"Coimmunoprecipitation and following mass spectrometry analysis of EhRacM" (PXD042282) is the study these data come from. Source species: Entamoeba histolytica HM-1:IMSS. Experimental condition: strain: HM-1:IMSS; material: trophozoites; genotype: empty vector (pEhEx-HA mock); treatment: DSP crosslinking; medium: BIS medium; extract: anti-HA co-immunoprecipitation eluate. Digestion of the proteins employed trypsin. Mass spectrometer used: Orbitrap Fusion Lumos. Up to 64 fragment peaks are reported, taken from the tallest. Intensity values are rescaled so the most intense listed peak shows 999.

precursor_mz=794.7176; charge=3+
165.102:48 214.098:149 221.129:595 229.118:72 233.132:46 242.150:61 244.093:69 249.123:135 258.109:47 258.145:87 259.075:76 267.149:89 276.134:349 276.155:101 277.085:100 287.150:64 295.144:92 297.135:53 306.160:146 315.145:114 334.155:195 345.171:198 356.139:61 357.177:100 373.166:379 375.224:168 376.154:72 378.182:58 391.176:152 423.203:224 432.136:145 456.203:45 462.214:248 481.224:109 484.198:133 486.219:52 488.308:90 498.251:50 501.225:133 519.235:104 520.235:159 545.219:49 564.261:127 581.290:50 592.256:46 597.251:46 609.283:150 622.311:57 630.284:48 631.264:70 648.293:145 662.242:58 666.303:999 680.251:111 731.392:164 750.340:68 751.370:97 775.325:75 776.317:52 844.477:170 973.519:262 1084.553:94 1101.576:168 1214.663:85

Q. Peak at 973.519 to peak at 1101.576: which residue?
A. Difference 128.057, in line with glutamine (Q) (residue mass 128.059).

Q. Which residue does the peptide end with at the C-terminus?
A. Lysine, K.

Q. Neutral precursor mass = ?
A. 2381.131 Da, found by subtracting 1.00728 from the m/z and multiplying the difference by 3.

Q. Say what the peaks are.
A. y2 +EK 276.155; y3 +V 375.224; y4 +I 488.308; y6 +NE 731.392; y7 +I 844.477; y8 +E 973.519; y9 +Q 1101.576; y10 +L 1214.663; b2 +TF 249.123; b6 680.251; y2-H2O 258.145; y9-NH3 1084.553; b6-H2O 662.242; b7-H2O 775.325; b7-NH3 776.317; a2 221.129; int EIN 357.177; int VEM[Oxidation] 376.154; int SDND 432.136; int EINE 486.219

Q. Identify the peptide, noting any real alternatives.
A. TFSDNDIVEM[Oxidation]LQEINEIVEK, probability 99%

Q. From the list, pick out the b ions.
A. b2 and b6.